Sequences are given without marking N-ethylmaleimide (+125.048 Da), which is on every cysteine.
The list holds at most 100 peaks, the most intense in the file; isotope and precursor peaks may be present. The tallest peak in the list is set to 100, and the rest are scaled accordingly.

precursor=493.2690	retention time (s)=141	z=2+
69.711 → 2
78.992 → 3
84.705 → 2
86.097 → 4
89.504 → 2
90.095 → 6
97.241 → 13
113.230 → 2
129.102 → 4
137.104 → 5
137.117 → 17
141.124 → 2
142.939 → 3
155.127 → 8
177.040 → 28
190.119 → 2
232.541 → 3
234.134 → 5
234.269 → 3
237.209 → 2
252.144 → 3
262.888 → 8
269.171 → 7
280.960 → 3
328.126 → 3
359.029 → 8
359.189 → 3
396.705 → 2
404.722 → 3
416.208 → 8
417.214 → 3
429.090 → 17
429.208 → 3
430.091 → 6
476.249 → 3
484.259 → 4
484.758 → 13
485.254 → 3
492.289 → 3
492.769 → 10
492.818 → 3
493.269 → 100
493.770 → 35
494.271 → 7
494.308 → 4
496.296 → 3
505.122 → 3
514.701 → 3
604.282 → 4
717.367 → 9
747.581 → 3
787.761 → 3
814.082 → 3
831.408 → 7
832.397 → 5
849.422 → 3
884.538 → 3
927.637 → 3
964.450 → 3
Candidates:
1) HR[Label:13C(6)15N(4)]ADNLNK[Label:13C(6)15N(2)], confident
Modifications: a heavy SILAC label on R2 and a heavy SILAC label on K8; Theoretical neutral mass: 984.5220 Da; Mass error: +1.5 ppm; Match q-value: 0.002; Species: Drosophila melanogaster; Measured neutral mass: 984.523 Da
Ions assigned: 86.097 [imm. L/I]; 137.117 [y1-H2O]; 155.127 [y1]; 252.144 [y2-NH3]; 269.171 [y2]; 359.189 [b6(2+)]; 416.208 [b7(2+)]; 484.259 [parent-H2O(2+)]; 484.758 [parent-NH3(2+)]; 493.269 [parent(2+)]; 493.770 [parent(2+) M+1]; 494.271 [parent(2+) M+2]; 496.296 [y4]; 604.282 [b5]; 717.367 [b6]; 831.408 [b7]

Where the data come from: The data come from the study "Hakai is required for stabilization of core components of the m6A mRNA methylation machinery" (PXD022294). The material is from Drosophila melanogaster. Protease for the digest: trypsin. Peptides were fragmented with HCD and the spectra were recorded on Q Exactive Plus.